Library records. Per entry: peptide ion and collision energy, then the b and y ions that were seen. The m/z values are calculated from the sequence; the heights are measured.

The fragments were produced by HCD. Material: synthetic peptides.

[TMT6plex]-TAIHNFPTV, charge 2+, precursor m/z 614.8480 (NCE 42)
110.0706 76 = imm H
219.1339 20 = y(2)
316.1867 22 = y(3)
326.7026 67 = b(4)^2+
331.2179 12 = b(1)
383.7241 55 = b(5)^2+
402.2550 58 = b(2)
457.2583 3 = b(6)^2+
463.2551 1 = y(4)
515.3391 100 = b(3)
652.3979 16 = b(4)
766.4409 9 = b(5)

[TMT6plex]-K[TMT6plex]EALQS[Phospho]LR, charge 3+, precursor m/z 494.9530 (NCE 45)
175.1190 100 = y(1)
288.2030 35 = y(2)
294.2177 12 = b(1)^2+
358.7390 66 = b(2)^2+
394.2575 81 = b(3)^2+
450.7996 52 = b(4)^2+
514.8289 31 = b(5)^2+
716.4707 7 = b(2)
787.5078 6 = b(3)
900.5919 4 = b(4)
1028.6505 3 = b(5)

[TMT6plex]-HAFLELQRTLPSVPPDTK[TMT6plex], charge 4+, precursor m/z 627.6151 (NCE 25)
345.2052 6 = y(4)^2+
376.2757 2 = y(1)
393.7316 100 = y(5)^2+
477.3234 2 = y(2)
592.3503 2 = y(3)
689.4031 15 = y(4)
719.9221 6 = b(10)^2+
720.4246 4 = y(11)^2+
786.4559 5 = y(5)
811.9644 14 = b(12)^2+
861.4987 61 = b(13)^2+

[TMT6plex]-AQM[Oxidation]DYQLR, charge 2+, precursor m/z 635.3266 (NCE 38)
175.1190 57 = y(1)
288.2030 7 = y(2)
301.2073 31 = b(1)
416.2616 4 = y(3)
429.2659 21 = b(2)
576.3013 3 = b(3)
579.3250 100 = y(4)
691.3282 22 = b(4)
694.3519 9 = y(5)
854.3916 7 = b(5)
969.4459 1 = y(7)
982.4501 6 = b(6)
1095.5342 2 = b(7)

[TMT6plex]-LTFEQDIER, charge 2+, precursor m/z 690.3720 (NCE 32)
175.1190 72 = y(1)
304.1616 7 = y(2)
343.2543 38 = b(1)
417.2456 99 = y(3)
444.3019 21 = b(2)
532.2725 6 = y(4)
591.3704 21 = b(3)
660.3311 22 = y(5)
720.4130 36 = b(4)
789.3737 8 = y(6)
848.4716 11 = b(5)
936.4421 15 = y(7)
963.4985 100 = b(6)
1037.4899 45 = y(8)
1076.5825 14 = b(7)
1205.6251 23 = b(8)

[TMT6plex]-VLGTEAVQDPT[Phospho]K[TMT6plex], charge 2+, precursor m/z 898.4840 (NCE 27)
329.2386 14 = b(1)
376.2757 34 = y(1)
442.3227 11 = b(2)
499.3441 5 = b(3)
600.3918 5 = b(4)
654.3425 87 = y(3)
729.4344 9 = b(5)
769.3694 4 = y(4)
800.4716 13 = b(6)
899.5400 22 = b(7)
1027.5985 8 = b(8)
1142.6255 100 = b(9)

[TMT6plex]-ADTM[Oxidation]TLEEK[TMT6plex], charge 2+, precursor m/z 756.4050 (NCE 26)
301.2073 23 = b(1)
376.2757 50 = y(1)
416.2343 100 = b(2)
505.3183 42 = y(2)
517.2819 13 = b(3)
634.3609 20 = y(3)
664.3173 7 = b(4)
765.3651 9 = b(5)
848.4927 16 = y(5)
878.4491 12 = b(6)
995.5281 7 = y(6)
1007.4917 29 = b(7)
1096.5757 50 = y(7)
1136.5343 30 = b(8)
1211.6027 18 = y(8)

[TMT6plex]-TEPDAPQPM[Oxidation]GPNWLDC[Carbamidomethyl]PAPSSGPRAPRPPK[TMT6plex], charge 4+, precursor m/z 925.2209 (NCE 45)
331.2179 16 = b(1)
376.2757 17 = y(1)
447.7898 1 = y(6)^2+
460.2605 44 = b(2)
473.3285 10 = y(2)
548.6563 1 = y(14)^3+
557.3132 2 = b(3)
570.3813 22 = y(3)
601.9998 4 = y(15)^3+
602.8774 2 = y(9)^2+
672.3402 100 = b(4)
738.4359 5 = y(12)^2+
743.3773 50 = b(5)
773.9544 2 = y(13)^2+
822.4808 12 = y(14)^2+
823.5352 6 = y(5)
840.4301 5 = b(6)
902.4961 34 = y(15)^2+
953.4846 1 = y(24)^3+
960.0096 7 = y(16)^2+
968.4886 17 = b(7)
1016.5516 4 = y(17)^2+
1065.5414 2 = b(8)
1109.5913 3 = y(18)^2+
1243.6499 3 = y(21)^2+
1475.8644 1 = y(12)

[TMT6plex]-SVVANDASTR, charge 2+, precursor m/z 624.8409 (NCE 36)
175.1190 46 = y(1)
276.1666 4 = y(2)
317.2022 27 = b(1)
363.1987 3 = y(3)
416.2707 32 = b(2)
417.2092 4 = y(8)^2+
434.2358 100 = y(4)
515.3391 40 = b(3)
586.3762 16 = b(4)
700.4191 11 = b(5)
734.3428 14 = y(7)
815.4460 80 = b(6)
833.4112 21 = y(8)
886.4832 15 = b(7)
932.4796 17 = y(9)
973.5152 13 = b(8)
1074.5629 10 = b(9)

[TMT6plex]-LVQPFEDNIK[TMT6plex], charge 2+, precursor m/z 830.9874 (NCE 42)
343.2543 100 = b(1)
376.2757 40 = y(1)
442.3227 51 = b(2)
489.3598 11 = y(2)
570.3813 31 = b(3)
603.4027 20 = y(3)
718.4297 6 = y(4)
814.5024 2 = b(5)
847.4723 3 = y(5)
943.5450 1 = b(6)
994.5406 2 = y(6)
1058.5720 3 = b(7)
1091.5934 8 = y(7)
1172.6149 2 = b(8)

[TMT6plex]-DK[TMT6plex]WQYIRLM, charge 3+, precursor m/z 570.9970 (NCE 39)
150.0583 10 = y(1)
263.1424 8 = y(2)
345.1971 38 = b(1)
351.7312 15 = b(2)^2+
419.2435 9 = y(3)
444.7708 23 = b(3)^2+
508.8001 100 = b(4)^2+
532.3276 10 = y(4)
590.3318 65 = b(5)^2+
646.8738 32 = b(6)^2+
683.8970 32 = y(8)^2+
695.3909 14 = y(5)
823.4495 9 = y(6)
1009.5288 10 = y(7)

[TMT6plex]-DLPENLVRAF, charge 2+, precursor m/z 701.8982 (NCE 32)
166.0863 40 = y(1)
237.1234 40 = y(2)
345.1971 80 = b(1)
458.2812 60 = b(2)
583.8402 80 = b(8)^2+
605.3770 20 = y(5)
619.3588 40 = b(9)^2+
684.3766 40 = b(4)
719.4199 40 = y(6)
798.4195 60 = b(5)
911.5035 40 = b(6)
945.5153 100 = y(8)
1058.5994 80 = y(9)

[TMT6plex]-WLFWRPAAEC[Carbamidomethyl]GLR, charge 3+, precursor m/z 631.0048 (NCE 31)
175.1190 42 = y(1)
345.2245 3 = y(3)
416.2495 12 = b(1)
437.2160 20 = y(8)^2+
505.2551 17 = y(4)
509.7949 73 = b(5)^2+
529.3336 18 = b(2)
558.3212 3 = b(6)^2+
608.3062 8 = y(10)^2+
629.3583 10 = b(8)^2+
634.2977 5 = y(5)
676.4020 43 = b(3)
681.8404 9 = y(11)^2+
693.8796 29 = b(9)^2+
705.3348 10 = y(6)
738.3824 21 = y(12)^2+
773.8950 11 = b(10)^2+
776.3719 7 = y(7)
802.4057 43 = b(11)^2+
858.9478 34 = b(12)^2+
862.4813 14 = b(4)
873.4247 100 = y(8)

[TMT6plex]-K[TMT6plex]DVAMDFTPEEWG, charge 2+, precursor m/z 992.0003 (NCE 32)
262.1186 11 = y(2)
391.1612 4 = y(3)
520.2038 1 = y(4)
559.8176 100 = b(6)^2+
587.4281 8 = b(1)
617.2566 28 = y(5)
633.3519 41 = b(7)^2+
683.8757 69 = b(8)^2+
702.4550 19 = b(2)
718.3043 3 = y(6)
732.4020 4 = b(9)^2+
796.9233 24 = b(10)^2+
801.5234 8 = b(3)
861.4446 28 = b(11)^2+
872.5605 10 = b(4)
954.4843 2 = b(12)^2+
1003.6011 7 = b(5)
1118.6281 28 = b(6)
1265.6964 16 = b(7)
1366.7441 20 = b(8)
1592.8395 1 = b(10)
1721.8821 1 = b(11)